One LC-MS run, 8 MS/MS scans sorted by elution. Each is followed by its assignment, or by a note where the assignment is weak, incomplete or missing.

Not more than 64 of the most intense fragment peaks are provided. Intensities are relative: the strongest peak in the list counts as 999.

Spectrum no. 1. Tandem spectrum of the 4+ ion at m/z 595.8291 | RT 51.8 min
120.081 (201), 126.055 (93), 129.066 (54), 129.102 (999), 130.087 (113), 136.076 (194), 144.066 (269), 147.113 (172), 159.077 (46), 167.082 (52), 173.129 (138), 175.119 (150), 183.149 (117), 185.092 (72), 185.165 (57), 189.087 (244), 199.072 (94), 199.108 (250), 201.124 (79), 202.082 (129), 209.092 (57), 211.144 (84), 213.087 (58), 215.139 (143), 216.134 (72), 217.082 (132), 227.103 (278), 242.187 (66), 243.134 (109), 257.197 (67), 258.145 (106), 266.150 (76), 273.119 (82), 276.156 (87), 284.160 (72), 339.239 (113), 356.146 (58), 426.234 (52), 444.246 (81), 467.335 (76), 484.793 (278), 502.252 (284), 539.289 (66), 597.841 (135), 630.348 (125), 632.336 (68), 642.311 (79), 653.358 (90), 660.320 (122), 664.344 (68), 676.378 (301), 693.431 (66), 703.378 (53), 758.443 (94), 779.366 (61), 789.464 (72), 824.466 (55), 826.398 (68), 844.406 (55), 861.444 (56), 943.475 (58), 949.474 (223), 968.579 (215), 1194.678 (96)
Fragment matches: 147.113 is y1 +K | 276.156 is y2 +E | 502.252 is y4 +PE | 630.348 is y5 +K | 758.443 is y6 +K | 968.579 is y8 +PL | 484.793 is y8++ | 1194.678 is y10 +PE | 597.841 is y10++ | 217.082 is b2 +DT | 660.320 is b6 | 844.406 is b8 +PS | 943.475 is b9 +V | 129.102 is y1-H2O | 130.087 is y1-NH3 | 258.145 is y2-H2O | 653.358 is y11-H2O++ | 199.072 is b2-H2O | 642.311 is b6-H2O | 826.398 is b8-H2O | 189.087 is a2 | 266.150 is int PSV-H2O | 284.160 is int PSV | 339.239 is int KLP | 356.146 is int EPE | 444.246 is int DSKL | 467.335 is int PLKK | 693.431 is int PEPLKK
Top hit: DTDSKLPSVIEPEPLKKPEEK isolated at M+1, 0.90

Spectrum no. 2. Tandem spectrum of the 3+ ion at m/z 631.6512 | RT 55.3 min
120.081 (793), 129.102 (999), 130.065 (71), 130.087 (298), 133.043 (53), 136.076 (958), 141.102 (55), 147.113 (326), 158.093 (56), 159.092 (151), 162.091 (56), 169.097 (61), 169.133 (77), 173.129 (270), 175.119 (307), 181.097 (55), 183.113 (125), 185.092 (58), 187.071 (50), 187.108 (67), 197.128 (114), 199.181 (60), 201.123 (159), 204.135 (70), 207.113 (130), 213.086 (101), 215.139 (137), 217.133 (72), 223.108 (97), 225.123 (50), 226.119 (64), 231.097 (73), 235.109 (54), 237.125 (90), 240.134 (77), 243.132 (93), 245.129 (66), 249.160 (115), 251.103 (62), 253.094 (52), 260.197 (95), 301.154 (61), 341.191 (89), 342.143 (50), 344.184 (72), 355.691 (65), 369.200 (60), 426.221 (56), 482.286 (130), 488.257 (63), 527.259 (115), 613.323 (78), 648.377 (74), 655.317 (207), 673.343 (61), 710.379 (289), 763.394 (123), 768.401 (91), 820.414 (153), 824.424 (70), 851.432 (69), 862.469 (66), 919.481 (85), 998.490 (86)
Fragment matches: 175.119 is y1 +R | 369.200 is y3 +GH | 482.286 is y4 +L | 613.323 is y5 +M | 710.379 is y6 +P | 355.691 is y6++ | 824.424 is y7 +N | 527.259 is b4 | 655.317 is b5 +Q | 768.401 is b6 +L | 998.490 is b8 +TE | 158.093 is y1-NH3 | 851.432 is b7-H2O | 426.221 is b7-H2O++
Top hit: [+42.0106]-NRVDQLTEANPMLGHR, 0.70

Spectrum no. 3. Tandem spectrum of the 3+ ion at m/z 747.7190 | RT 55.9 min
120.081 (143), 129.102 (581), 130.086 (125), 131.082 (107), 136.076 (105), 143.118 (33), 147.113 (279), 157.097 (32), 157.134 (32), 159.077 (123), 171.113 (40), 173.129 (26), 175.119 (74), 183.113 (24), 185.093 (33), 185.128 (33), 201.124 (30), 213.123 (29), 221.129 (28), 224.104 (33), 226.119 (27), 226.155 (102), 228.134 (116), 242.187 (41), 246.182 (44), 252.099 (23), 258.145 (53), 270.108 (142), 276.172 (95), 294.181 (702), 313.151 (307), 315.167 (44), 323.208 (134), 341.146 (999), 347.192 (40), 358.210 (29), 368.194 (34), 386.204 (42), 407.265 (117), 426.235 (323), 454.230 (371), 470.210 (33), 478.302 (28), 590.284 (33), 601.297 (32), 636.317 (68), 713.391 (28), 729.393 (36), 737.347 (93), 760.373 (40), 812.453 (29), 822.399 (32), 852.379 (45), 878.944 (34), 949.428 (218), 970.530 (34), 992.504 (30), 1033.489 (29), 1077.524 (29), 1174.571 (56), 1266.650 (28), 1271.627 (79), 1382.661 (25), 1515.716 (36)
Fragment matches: 147.113 is y1 +K | 347.192 is y3 +GE[+14.0157] | 590.284 is y6 +GGE | 737.347 is y7 +F | 852.379 is y8 +D | 949.428 is y9 +P | 1077.524 is y10 +K | 1174.571 is y11 +P | 1271.627 is y12 +P | 636.317 is y12++ | 822.399 is y15++ +KDE | 878.944 is y16++ +L | 992.504 is y19++ +GAV | 159.077 is b2 +SA | 258.145 is b3 +V | 315.167 is b4 +G | 386.204 is b5 +A | 970.530 is b10 | 129.102 is y1-H2O | 130.086 is y1-NH3 | 1382.661 is y13-H2O | 368.194 is b5-H2O | 131.082 is a2 | 358.210 is a5 | 228.134 is int AVG | 323.208 is int PPK | 120.081 is immonium F
Top hit: SAVGAVLKDEPPKPDFGGEGE[+14.0157]K, 0.85

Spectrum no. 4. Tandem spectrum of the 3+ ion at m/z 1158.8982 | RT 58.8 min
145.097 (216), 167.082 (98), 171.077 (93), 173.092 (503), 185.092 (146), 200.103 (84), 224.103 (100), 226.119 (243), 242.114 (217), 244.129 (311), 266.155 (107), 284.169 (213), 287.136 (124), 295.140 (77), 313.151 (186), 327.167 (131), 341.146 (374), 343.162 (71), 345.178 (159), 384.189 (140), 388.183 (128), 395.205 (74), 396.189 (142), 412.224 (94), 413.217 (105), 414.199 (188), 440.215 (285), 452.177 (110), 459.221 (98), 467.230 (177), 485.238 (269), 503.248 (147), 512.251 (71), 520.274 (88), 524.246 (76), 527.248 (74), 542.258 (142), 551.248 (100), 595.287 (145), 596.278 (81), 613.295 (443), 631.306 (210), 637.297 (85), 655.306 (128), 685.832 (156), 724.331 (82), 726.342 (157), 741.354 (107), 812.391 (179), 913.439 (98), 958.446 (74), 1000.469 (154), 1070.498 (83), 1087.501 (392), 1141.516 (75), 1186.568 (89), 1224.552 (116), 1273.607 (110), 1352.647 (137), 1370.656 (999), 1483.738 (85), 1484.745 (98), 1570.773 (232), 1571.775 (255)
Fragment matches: 284.169 is y2 +HK | 413.217 is y3 +E | 542.258 is y4 +E | 613.295 is y5 +A | 741.354 is y6 +Q | 812.391 is y7 +A | 913.439 is y8 +T | 1000.469 is y9 +S | 1087.501 is y10 +S | 1186.568 is y11 +V | 1273.607 is y12 +S | 1370.656 is y13 +P | 685.832 is y13++ | 1483.738 is y14 +L | 1570.773 is y15 +S | 173.092 is b2 +TA | 244.129 is b3 +A | 345.178 is b4 +T | 503.248 is b6 +SA | 631.306 is b7 +Q | 395.205 is y3-H2O | 396.189 is y3-NH3 | 524.246 is y4-H2O | 595.287 is y5-H2O | 724.331 is y6-NH3 | 1352.647 is y13-H2O | 226.119 is b3-H2O | 327.167 is b4-H2O | 414.199 is b5-H2O | 485.238 is b6-H2O | 145.097 is a2 | 167.082 is int PS-H2O | 185.092 is int PS | 200.103 is int AQ | 287.136 is int SAQ | 341.146 is int PQD | 343.162 is int QDV | 384.189 is int SAQP | 388.183 is int TSAQ | 440.215 is int PQDV | 527.248 is int PQDVS | 655.306 is int PQDVSQ | 1484.745 is y14 13C | 1571.775 is y15 13C
Top hit: TAATSAQPQDVSQASSGTTISLPSVSSTAQAEEHK isolated at M+2, 0.98

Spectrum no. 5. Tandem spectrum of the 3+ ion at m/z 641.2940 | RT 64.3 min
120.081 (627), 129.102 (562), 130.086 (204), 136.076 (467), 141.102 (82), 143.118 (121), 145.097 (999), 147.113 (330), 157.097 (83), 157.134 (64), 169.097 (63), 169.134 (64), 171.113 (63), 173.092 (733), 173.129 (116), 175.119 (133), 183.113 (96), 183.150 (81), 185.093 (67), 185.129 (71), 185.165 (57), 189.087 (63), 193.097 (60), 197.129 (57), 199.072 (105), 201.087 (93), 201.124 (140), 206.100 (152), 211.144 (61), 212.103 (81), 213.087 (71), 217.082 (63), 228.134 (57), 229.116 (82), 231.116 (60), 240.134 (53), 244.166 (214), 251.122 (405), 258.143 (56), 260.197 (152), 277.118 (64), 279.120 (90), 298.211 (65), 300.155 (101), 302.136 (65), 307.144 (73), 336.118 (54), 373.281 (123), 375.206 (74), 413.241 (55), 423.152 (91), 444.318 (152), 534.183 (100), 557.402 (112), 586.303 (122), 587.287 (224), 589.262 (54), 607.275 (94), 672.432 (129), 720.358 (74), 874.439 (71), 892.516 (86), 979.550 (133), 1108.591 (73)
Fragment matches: 147.113 is y1 +K | 307.144 is y2 +C[+57.0215] | 258.143 is b2 +KE | 129.102 is y1-H2O | 130.086 is y1-NH3 | 240.134 is b2-H2O | 120.081 is immonium F | 136.076 is immonium Y
Top hit: KEYEFDFNPIDSQC[+57.0215]K isolated at M+2, 0.25

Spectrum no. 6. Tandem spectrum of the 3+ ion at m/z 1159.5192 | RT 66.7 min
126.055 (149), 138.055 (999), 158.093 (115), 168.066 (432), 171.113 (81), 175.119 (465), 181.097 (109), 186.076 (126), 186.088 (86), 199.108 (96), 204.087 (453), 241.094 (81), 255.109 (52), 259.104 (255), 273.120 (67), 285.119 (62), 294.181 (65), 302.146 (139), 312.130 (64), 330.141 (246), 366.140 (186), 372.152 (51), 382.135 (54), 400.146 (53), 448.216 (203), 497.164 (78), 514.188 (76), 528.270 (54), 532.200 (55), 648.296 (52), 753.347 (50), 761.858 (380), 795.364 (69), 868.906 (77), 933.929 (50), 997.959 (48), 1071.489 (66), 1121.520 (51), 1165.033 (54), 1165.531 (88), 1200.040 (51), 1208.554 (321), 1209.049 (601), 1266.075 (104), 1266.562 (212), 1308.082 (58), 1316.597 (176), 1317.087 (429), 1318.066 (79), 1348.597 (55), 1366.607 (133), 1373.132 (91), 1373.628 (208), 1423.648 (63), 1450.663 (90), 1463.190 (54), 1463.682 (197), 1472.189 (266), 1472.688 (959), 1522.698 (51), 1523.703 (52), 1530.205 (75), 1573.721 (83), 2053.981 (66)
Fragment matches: 175.119 is y1 +R | 448.216 is y4 +TGD | 648.296 is y6 +AE | 795.364 is y7 +F | 1366.607 is y12 | 1522.698 is y13 +R | 761.858 is y13++ | 868.906 is y15++ +VD | 1121.520 is y19++ | 1165.033 is y20++ +S | 1208.554 is y21++ +S | 1316.597 is y23++ +TD | 1373.132 is y24++ +L | 1423.648 is y25++ +T | 1472.189 is y26++ +P | 259.104 is b3 +GSN | 330.141 is b4 +A | 532.200 is b6 +SD | 158.093 is y1-NH3 | 273.120 is y2-NH3 | 1348.597 is y12-H2O | 753.347 is y13-NH3++ | 1200.040 is y21-NH3++ | 1308.082 is y23-NH3++ | 241.094 is b3-H2O | 312.130 is b4-H2O | 400.146 is b5-NH3 | 514.188 is b6-H2O | 302.146 is a4 | 528.270 is int PTLTD | 1165.531 is y20++ 13C | 1209.049 is y21++ 13C | 1373.628 is y24++ 13C | 1472.688 is y26++ 13C | 1523.703 is y13 13C
Top hit: GSNASDPTLTDSSTFQEVDRPNC[+57.0215]TVFAETGDR isolated at M+2, 0.85 / GSNASDPTLTDSSTFQ[+0.9840]EVDRPNC[+57.0215]TVFAETGDR isolated at M+1, 0.10

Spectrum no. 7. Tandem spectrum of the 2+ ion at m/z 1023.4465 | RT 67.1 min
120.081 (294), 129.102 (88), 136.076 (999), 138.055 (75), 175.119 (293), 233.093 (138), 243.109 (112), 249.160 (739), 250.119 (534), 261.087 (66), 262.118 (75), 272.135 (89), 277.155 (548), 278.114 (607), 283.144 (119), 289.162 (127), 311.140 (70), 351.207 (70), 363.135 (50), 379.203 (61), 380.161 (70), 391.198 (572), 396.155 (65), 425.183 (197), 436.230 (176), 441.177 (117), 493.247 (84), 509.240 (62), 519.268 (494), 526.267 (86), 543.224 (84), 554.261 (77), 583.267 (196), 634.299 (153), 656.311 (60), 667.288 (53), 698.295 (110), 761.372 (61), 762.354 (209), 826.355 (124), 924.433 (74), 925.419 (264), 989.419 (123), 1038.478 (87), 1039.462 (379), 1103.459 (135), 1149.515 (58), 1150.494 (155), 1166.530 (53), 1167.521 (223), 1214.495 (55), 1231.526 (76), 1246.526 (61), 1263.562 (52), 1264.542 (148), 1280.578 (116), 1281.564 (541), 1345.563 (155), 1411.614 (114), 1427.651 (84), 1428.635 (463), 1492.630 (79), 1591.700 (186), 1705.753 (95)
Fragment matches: 175.119 is y1 +R | 289.162 is y2 +N | 436.230 is y3 +F | 583.267 is y4 +M[+15.9949] | 698.295 is y5 +N[+0.9840] | 826.355 is y6 +Q | 989.419 is y7 +Y | 1103.459 is y8 +N | 1231.526 is y9 +Q | 1345.563 is y10 +N | 1492.630 is y11 +F | 277.155 is b2 +LY | 391.198 is b3 +N | 554.261 is b4 +Y | 272.135 is y2-NH3 | 519.268 is y4-CH4SO | 634.299 is y5-CH4SO | 762.354 is y6-CH4SO | 1167.521 is y9-CH4SO | 1214.495 is y9-NH3 | 1281.564 is y10-CH4SO | 1428.635 is y11-CH4SO | 1591.700 is y12-CH4SO | 925.419 is b7-H2O | 1039.462 is b8-H2O | 249.160 is a2 | 526.267 is a4 | 243.109 is int NQ | 250.119 is int YN-CO | 262.118 is int FN | 278.114 is int YN | 283.144 is int YF-CO | 311.140 is int YF | 425.183 is int NYF | 441.177 is int YNY | 120.081 is immonium F | 136.076 is immonium Y
Top hit: LYNYFNQNYQN[+0.9840]M[+15.9949]FNR, 0.98

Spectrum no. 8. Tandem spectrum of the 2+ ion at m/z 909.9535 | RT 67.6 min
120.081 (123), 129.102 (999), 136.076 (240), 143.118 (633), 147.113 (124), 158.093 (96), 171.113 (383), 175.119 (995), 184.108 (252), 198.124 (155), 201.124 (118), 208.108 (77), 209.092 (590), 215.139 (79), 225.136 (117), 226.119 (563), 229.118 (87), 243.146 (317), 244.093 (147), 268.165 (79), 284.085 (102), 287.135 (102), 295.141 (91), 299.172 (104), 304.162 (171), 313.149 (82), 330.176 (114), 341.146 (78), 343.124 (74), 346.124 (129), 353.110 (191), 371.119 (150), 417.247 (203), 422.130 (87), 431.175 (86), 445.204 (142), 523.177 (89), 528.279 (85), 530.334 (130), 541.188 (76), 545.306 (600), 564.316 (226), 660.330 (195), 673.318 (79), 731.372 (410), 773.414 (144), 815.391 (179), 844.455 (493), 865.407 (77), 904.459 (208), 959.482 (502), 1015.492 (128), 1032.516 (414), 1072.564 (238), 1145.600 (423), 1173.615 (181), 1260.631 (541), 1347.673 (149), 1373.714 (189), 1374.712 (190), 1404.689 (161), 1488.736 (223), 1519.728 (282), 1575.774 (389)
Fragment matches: 175.119 is y1 +R | 304.162 is y2 +E | 417.247 is y3 +L | 530.334 is y4 +I | 773.414 is y6 +NE | 904.459 is y7 +M | 1032.516 is y8 +Q | 1145.600 is y9 +I | 1260.631 is y10 +D | 1373.714 is y11 +L | 1488.736 is y12 +D | 1575.774 is y13 +S | 243.146 is b2 +NK | 330.176 is b3 +S | 445.204 is b4 +D | 673.318 is b6 +LD | 158.093 is y1-NH3 | 287.135 is y2-NH3 | 1015.492 is y8-NH3 | 225.136 is b2-H2O | 226.119 is b2-NH3 | 313.149 is b3-NH3 | 431.175 is int SDLD | 1374.712 is y11 13C
Top hit: NKSDLDIQMNEILER isolated at M+1, 0.90

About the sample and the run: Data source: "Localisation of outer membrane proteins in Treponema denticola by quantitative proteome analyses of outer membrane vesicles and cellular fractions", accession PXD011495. Sample organism: Treponema denticola ATCC 35405. Experimental condition: strain: ATCC 35405. Enzyme: trypsin. Instrument: Q Exactive, HCD.